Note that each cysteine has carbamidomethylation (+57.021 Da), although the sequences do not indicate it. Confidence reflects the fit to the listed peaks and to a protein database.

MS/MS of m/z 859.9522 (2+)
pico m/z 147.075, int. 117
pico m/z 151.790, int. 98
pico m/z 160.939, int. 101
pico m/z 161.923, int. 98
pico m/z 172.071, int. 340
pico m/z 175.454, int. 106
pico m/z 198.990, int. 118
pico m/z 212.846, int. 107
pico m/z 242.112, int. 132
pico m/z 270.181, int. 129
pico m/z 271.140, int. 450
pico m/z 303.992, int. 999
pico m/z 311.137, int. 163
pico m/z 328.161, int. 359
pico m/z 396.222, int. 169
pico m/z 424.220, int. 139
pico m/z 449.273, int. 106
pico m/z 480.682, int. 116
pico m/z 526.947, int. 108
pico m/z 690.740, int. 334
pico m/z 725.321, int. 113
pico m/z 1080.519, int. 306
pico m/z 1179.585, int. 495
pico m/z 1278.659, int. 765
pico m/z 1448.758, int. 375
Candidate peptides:
  NGVGIVVDQDSLEFVK (confidence 0.90)
PTMs: none
Chemical formula: C76H123N19O26
Monoisotopic mass: 1717.8887 Da
Intensity explained: 56%
Backbone bonds with an ion: 6 of 15
Taxon: Danio rerio
Observed mass: 1717.890 Da
Assignments: [(172.07, "b2"), (270.18, "internal-VGI"), (271.14, "b3"), (311.14, "b4-NH3"), (328.16, "b4"), (424.22, "b5-NH3"), (1080.52, "y9"), (1179.59, "y10"), (1278.66, "y11"), (1448.76, "y13")]

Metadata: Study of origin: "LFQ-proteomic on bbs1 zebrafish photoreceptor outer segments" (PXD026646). organism=Danio rerio. Sample details: material: photoreceptor outer segments (retina); genotype: bbs1 knockout; time: adult, 5 months; extract: sucrose gradient enriched outer segments. enzyme=trypsin. Fragmentation by HCD; spectra measured on Q Exactive HF.